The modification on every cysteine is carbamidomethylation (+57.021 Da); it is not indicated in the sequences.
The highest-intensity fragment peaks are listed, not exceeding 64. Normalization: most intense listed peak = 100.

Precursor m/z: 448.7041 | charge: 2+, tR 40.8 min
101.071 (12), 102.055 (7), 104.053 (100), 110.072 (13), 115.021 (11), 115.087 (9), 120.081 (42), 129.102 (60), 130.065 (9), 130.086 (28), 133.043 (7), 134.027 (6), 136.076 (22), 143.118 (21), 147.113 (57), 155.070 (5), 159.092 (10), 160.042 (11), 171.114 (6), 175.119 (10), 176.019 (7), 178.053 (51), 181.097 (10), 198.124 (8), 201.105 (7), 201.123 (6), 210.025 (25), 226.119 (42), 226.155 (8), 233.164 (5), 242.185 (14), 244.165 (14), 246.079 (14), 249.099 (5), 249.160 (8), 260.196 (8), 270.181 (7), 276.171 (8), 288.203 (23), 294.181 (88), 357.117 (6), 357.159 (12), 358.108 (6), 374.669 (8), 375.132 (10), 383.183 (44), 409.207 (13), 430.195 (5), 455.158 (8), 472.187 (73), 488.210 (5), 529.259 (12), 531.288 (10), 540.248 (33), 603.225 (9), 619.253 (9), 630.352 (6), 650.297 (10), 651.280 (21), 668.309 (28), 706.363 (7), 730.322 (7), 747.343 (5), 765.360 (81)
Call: MPQMDFK
Confidence in the match: 0.99
Modified residues: none
Elemental formula: C39H61N9O11S2
Error: +0.5 ppm
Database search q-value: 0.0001
Order not fixed by the main ion series: none
Labelled peaks:
101.071 12 imm(Q)
102.055 7 ?
104.053 100 imm(M)
110.072 13 ?
115.021 11 ?
115.087 9 ?
120.081 42 imm(F)
129.102 60 y1-H2O
130.065 9 ?
130.086 28 y1-NH3
133.043 7 ?
134.027 6 ?
136.076 22 ?
143.118 21 ?
147.113 57 y1
155.070 5 ?
159.092 10 ?
160.042 11 ?
171.114 6 ?
175.119 10 ?
176.019 7 ?
178.053 51 ?
181.097 10 ?
198.124 8 PQ-CO internal
201.105 7 a2
201.123 6 ?
210.025 25 ?
226.119 42 PQ internal
226.155 8 ?
233.164 5 ?
242.185 14 ?
244.165 14 ?
246.079 14 ?
249.099 5 ?
249.160 8 ?
260.196 8 ?
270.181 7 ?
276.171 8 y2-H2O
288.203 23 ?
294.181 88 y2
357.117 6 ?
357.159 12 b3
358.108 6 ?
374.669 8 y6-NH3²⁺
375.132 10 QMD internal
383.183 44 y6²⁺
409.207 13 y3
430.195 5 ?
455.158 8 ?
472.187 73 PQMD internal
488.210 5 ?
529.259 12 ?
531.288 10 ?
540.248 33 y4
603.225 9 b5
619.253 9 PQMDF internal
630.352 6 ?
650.297 10 y5-H2O
651.280 21 y5-NH3
668.309 28 y5
706.363 7 ?
730.322 7 ?
747.343 5 y6-H2O
765.360 81 y6

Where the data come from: The protease here was trypsin. MS2 spectra: HCD, acquired on Q Exactive.